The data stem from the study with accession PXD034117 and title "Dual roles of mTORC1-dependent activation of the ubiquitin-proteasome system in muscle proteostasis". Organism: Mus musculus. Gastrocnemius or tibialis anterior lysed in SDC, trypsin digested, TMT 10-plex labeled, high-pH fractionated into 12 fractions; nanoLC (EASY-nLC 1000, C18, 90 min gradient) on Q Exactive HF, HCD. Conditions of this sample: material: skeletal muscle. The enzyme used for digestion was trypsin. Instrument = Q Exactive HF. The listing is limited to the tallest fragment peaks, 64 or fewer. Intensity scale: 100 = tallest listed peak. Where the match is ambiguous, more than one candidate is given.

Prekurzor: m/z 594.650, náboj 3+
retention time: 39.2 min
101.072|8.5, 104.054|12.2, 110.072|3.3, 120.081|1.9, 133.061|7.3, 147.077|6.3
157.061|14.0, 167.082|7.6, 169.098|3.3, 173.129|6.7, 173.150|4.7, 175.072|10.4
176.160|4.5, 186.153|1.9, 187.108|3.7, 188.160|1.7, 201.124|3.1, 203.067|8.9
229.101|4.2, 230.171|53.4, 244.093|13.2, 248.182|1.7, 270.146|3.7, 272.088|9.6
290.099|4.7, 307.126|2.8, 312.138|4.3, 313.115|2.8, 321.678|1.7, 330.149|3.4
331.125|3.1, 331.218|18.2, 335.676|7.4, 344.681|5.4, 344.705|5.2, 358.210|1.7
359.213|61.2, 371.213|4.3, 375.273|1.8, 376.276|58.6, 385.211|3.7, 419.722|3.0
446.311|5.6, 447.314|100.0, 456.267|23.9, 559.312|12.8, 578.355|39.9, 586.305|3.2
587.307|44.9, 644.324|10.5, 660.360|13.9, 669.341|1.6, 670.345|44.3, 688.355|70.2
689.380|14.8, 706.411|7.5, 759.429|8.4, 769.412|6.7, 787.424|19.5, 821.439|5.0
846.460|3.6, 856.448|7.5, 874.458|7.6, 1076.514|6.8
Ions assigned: y1+ (376.276); y2+ (447.314); y3+ (578.355); y4+ (706.411); y5+ (821.439); b1+ (359.213); b2+ (456.267); b3+ (587.307); b4+ (688.355); b5+ (787.424); b6+ (874.458); b8+ (1076.514); y4-NH3+ (689.380); b4-H2O+ (670.345); b5-H2O+ (769.412); b6-H2O+ (856.448); a1+ (331.218); a3+ (559.312); a4+ (660.360); a5+ (759.429); a6+ (846.460); internal SS-CO (147.077); internal SS-H2O (157.061); internal VS-H2O (169.098); internal TV-CO (173.129); internal SS (175.072); internal VS (187.108); internal TV (201.124); internal SD (203.067); internal PM (229.101); internal DQ (244.093); internal SSD-H2O (272.088); internal SSD (290.099); internal PMT-H2O (312.138); internal SDQ-H2O (313.115); internal PMT (330.149); internal SDQ (331.125); Q immonium (101.072); M immonium (104.054); tag ion (230.171)
First choice: (tmt)-EPMTVSSDQMAK(tmt)
Certainty: 90%
Backbone bonds with an ion: 11 of 11; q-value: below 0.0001; From protein: Carbonic anhydrase 3 (Ca3, P16015); Taxon: Mus musculus; Precursor neutral mass: 1780.928 Da